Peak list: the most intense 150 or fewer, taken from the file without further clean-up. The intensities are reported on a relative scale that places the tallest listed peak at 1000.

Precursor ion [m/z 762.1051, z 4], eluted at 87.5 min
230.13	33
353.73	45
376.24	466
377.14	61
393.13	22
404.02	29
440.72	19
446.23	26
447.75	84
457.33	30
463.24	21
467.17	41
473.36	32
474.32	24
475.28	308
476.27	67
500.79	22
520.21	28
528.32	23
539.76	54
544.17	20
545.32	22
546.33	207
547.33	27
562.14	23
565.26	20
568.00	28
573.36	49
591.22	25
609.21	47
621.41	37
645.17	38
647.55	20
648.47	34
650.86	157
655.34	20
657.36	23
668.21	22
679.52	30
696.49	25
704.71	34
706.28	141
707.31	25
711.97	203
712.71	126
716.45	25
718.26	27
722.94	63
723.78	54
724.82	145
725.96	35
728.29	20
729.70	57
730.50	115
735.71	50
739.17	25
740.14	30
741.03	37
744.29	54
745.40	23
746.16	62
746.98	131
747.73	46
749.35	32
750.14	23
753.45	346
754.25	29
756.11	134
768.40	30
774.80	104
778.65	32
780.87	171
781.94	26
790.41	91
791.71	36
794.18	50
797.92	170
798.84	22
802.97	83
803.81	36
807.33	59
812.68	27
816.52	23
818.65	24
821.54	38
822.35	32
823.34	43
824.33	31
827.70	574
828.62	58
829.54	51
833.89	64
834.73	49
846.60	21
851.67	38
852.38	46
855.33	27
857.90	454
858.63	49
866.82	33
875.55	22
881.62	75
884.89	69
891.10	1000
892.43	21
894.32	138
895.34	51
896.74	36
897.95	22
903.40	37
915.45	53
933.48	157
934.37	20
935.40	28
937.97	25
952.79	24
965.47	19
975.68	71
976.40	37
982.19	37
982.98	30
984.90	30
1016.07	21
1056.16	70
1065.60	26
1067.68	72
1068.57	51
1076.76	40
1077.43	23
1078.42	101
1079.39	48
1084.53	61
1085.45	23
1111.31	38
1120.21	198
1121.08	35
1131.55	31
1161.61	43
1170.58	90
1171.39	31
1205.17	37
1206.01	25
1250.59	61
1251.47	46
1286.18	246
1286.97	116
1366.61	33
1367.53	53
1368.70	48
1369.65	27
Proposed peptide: HQGPC[+57.0215]DQAPSPC[+57.0215]LGVQC[+57.0215]AFGATC[+57.0215]AVK[+229.1629]
Posterior probability: 99%
Elemental formula: C124[13C]4H202N37[15N]O40S4
Precursor error: -0.5 ppm
Matched intensity: 33%
Cleavages seen: 11 of 25
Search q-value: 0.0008
Protein: Agrin (AGRN, O00468)
Position in protein: 457-482
Organism: Homo sapiens
Residues the ladder does not order: H1-Q7, P9-S10, P11-L13, Q16-A21
Peak annotations: 376.24 [y1]; 377.14 [y1 iso1]; 447.75 [b8++]; 475.28 [y2]; 476.27 [y2 iso1]; 546.33 [y3]; 547.33 [y3 iso1]; 706.28 [y4]; 707.31 [y4 iso1]; 724.82 [b13++]; 753.45 [b14++]; 790.41 [y5-NH3 or y13-H2O++]; 802.97 [b15++]; 807.33 [y5]; 823.34 [b7]; 857.90 [b16-H2O++]; 894.32 [b8]; 895.34 [b8 iso1]; 1078.42 [b10]; 1079.39 [b10 iso1]; 1120.21 [b21++]; 1170.58 [b22++]; 1286.18 [b24++]

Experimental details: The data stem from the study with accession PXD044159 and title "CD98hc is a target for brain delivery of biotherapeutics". The sample originates from Homo sapiens. Enzyme used for proteolysis: trypsin. Recorded with CID fragmentation (instrument: Orbitrap Fusion). MS2 resolution: low (0.5 m/z tolerance).